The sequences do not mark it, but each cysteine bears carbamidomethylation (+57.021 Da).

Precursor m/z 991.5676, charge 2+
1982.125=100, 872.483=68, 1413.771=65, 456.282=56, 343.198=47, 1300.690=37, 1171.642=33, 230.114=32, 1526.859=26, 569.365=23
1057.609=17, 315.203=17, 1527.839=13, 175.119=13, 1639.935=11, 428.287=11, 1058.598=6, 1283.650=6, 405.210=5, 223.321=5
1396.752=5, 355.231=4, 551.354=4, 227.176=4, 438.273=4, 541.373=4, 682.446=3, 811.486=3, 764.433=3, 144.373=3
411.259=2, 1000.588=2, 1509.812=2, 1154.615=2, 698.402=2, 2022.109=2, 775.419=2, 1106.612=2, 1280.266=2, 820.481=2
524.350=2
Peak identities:
175.119: y1
227.176: internal-II
230.114: b3
315.203: a4
343.198: b4
355.231: internal-GAII
405.210: y3
428.287: a5
438.273: b5-H2O
456.282: b5
541.373: a6
551.354: b6-H2O
569.365: b6
682.446: b7
811.486: b8
820.481: y15^2
872.483: y8
1000.588: y9
1057.609: y10
1154.615: y11-NH3
1171.642: y11
1283.650: y12-NH3
1300.690: y12
1396.752: y13-NH3
1413.771: y13
1509.812: y14-NH3
1526.859: y14
1639.935: y15
1982.125: parent
ID: TGAIIILENGKPSGIITER
Estimated confidence: almost certain
PTMs: none | Calculated mass: 1981.1208 Da | Precursor mass error: -0.1 ppm | Intensity explained: 93% | Protein: CBS domain-containing protein (NVIE_003940, A0A060HMZ3) | Residues: 35-53 | Protein's organism: Nitrososphaera viennensis | Measured neutral mass: 1981.121 Da | Order taken from the database: T1-A3, P12-I16, T17-E18

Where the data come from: The biological source of the sample is Nitrososphaera viennensis EN76. Experimental condition: strain: EN76; material: cells; treatment: copper limitation (TETA chelator); time: 13 days; extract: TRIzol protein extract. Cleavage enzyme: trypsin. Instrument: Q Exactive Plus. Fragments with a clear isotope pattern were recalculated as singly charged ions.